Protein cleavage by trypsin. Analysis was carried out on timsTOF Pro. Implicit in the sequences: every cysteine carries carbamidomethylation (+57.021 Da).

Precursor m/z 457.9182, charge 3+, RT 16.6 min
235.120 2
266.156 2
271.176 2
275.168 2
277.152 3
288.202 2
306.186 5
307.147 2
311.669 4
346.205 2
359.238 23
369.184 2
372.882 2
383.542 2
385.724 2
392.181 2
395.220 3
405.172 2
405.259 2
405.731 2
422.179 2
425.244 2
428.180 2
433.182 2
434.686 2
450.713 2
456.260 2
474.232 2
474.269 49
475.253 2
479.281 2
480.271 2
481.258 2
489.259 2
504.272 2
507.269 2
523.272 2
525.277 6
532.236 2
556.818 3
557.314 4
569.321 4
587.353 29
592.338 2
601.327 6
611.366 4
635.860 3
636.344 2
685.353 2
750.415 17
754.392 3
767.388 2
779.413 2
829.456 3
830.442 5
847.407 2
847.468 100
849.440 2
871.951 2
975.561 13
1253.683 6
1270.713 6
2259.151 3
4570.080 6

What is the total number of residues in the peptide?
Number of residues: 12.

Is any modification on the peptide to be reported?
Modifications to report: none.

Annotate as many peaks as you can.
{"271.176": "y2-NH3", "288.202": "y2", "311.669": "b6++", "359.238": "y3", "392.181": "int YLD", "456.260": "y4-H2O", "474.269": "y4", "479.281": "y8-H2O++", "507.269": "b5-H2O", "525.277": "b5", "556.818": "y9++", "587.353": "y5", "592.338": "y10++", "635.860": "y11++", "750.415": "y6", "767.388": "b7-H2O", "829.456": "y7-H2O", "830.442": "y7-NH3", "847.468": "y7", "975.561": "y8", "1253.683": "y11-NH3", "1270.713": "y11"}

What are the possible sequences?
TSAHKPYLDAIR [0.99]

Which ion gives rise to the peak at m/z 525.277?
The m/z 525.277 peak is b5, meaning the first 5 residues (TSAHK), charge 1+.

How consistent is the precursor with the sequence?
Theoretical m/z 457.9175; mass error +1.5 ppm.

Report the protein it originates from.
Actin-related protein 2/3 complex subunit 4 (EDS130_LOCUS109, A0A813M7N7, Adineta ricciae), residues 9 to 20 (not unique: other genes encoding it, 3).